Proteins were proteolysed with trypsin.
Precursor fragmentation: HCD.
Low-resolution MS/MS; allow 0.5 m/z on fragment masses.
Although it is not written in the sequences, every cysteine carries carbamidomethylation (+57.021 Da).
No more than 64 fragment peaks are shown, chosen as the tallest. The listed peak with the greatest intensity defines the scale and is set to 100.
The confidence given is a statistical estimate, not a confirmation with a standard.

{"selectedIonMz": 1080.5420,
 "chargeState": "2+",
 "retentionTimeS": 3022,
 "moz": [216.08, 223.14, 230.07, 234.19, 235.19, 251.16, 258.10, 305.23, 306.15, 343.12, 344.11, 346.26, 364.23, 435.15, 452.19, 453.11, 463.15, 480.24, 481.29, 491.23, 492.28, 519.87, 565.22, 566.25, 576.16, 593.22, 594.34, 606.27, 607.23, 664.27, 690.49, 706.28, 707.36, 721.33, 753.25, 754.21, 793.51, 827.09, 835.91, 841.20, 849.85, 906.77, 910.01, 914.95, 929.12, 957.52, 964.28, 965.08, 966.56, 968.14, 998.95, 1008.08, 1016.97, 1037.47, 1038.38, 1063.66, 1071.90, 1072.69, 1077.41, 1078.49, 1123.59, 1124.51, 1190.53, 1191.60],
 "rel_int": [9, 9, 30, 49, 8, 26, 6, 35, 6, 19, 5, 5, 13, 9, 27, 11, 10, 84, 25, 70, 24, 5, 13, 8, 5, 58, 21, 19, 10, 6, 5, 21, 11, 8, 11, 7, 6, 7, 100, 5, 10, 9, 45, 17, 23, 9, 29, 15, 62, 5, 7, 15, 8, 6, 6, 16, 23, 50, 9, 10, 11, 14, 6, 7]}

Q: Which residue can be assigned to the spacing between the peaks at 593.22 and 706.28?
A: The two peaks differ by 113.06; this matches leucine or isoleucine (L/I), residue mass 113.08.

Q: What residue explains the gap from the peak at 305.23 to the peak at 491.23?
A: Gap of 186.00 observed, consistent with residue mass 186.08 for tryptophan (W).

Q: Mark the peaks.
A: 234.19 (y2), 305.23 (y3), 491.23 (y4), 606.27 (y5), 753.25 (y6), 1123.59 (y9), 841.20 (y14^2+), 230.07 (b2), 343.12 (b3), 480.24 (b4), 593.22 (b5), 706.28 (b6), 1037.47 (b9), 835.91 (b14^2+), 216.08 (y2-H2O), 463.15 (b4-NH3), 576.16 (b5-NH3), 452.19 (a4), 565.22 (a5), 481.29 (b4 isotope), 492.28 (y4 isotope), 594.34 (b5 isotope), 607.23 (y5 isotope), 707.36 (b6 isotope)

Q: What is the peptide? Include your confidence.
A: NDLHLLESDRTLFDWASK, probability 0.99

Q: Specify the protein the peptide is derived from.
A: Putative NAD(P)H nitroreductase YfkO (yfkO, O34475), residues 128 to 145.

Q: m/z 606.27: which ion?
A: m/z 606.27 is due to y5, that is, the last 5 residues (DWASK), charge 1+.

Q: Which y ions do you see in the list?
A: y2, y3, y4, y5, y6, y9 and y14.